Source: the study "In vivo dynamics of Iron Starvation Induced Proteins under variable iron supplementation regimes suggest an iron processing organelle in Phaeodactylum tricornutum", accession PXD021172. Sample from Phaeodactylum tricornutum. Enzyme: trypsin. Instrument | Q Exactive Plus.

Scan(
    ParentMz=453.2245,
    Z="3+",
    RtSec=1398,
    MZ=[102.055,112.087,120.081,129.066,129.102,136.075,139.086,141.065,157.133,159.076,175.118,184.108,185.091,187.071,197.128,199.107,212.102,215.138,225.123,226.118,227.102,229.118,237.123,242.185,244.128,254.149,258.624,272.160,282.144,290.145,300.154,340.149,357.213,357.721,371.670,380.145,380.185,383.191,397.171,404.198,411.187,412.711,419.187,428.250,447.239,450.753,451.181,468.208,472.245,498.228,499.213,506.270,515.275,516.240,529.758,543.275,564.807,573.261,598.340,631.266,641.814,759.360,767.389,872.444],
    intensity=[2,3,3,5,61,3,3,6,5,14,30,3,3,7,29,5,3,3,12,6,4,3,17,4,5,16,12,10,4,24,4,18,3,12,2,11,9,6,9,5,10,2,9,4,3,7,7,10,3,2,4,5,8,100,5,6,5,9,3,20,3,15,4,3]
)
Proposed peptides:
#1 [Carbamidomethyl]-ELDAIKDPEDR (45%)
#2 E[Carbamidomethyl]LDAIKDPEDR (40%)
These differ only in where the modification sits.
Protein's organism: Phaeodactylum tricornutum; Precursor neutral mass: 1356.652 Da
Identified fragments (first sequence): 102.055: immonium E | 112.087: immonium R-NH3 | 159.076: a1 | 175.118: y1 | 187.071: b1 | 199.107: int PE-CO | 227.102: int PE | 229.118: int LD | 242.185: int IK | 244.128: int KD | 258.624: y4²⁺ | 272.160: a2 | 282.144: b2-H2O | 290.145: y2 | 300.154: b2 | 357.213: int IKD | 371.670: y6-NH3²⁺ | 380.185: y6²⁺ | 397.171: b3-H2O | 412.711: b7-H2O²⁺ | 419.187: y3 | 428.250: int DAIK | 468.208: b4-H2O | 472.245: y8²⁺ | 498.228: y4-H2O | 499.213: y4-NH3 | 516.240: y4 | 529.758: y9²⁺ | 631.266: y5 | 759.360: y6 | 872.444: y7